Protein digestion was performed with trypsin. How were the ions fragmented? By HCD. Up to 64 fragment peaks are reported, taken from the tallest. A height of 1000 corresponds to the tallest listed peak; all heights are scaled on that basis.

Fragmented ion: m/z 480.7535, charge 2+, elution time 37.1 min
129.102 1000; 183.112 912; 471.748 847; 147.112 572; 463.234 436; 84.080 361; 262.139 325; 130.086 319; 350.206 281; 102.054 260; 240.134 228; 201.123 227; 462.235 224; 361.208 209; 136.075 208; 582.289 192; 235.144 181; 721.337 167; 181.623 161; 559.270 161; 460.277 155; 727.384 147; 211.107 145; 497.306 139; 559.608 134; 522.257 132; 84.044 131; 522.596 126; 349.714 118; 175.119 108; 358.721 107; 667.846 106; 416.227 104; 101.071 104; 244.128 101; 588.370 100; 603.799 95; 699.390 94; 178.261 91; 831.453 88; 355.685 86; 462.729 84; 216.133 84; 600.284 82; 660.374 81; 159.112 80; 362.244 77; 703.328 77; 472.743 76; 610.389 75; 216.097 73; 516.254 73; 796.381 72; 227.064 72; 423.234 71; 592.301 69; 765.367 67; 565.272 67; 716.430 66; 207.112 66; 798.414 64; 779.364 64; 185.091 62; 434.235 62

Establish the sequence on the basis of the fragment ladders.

The precursor ion at m/z 480.7535 carries charge 2+, so its neutral mass is 959.492 Da.

y ladder, read from the C-terminal end, beginning with water plus a proton (19.018):
y1 147.112: +128.094 = K
y2 262.139: +115.027 = D
y3 361.208: +99.069 = V
y4 460.277: +99.069 = V
y5 588.370: +128.093 = K
y6 716.430: +128.060 = Q
y7 831.453: +115.023 = D
What is left from the last y ion to MH+: 129.05 = E

The matched sequence, EDQKVVDK, has a theoretical mass of 959.492 Da.

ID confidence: 0.99
Assignments: 84.04 (imm E-H2O), 84.08 (imm K-NH3), 101.07 (imm Q), 102.05 (a1+), 129.10 (y1-H2O+), 130.09 (y1-NH3+), 147.11 (y1+), 227.06 (b2-H2O+), 244.13 (y2-H2O+), 262.14 (y2+), 349.71 (y6-H2O++), 350.21 (y6-NH3++), 358.72 (y6++), 361.21 (y3+), 416.23 (y7++), 460.28 (y4+), 471.75 (precursor-H2O++), 582.29 (b5-H2O+), 588.37 (y5+), 716.43 (y6+), 796.38 (b7-H2O+), 831.45 (y7+)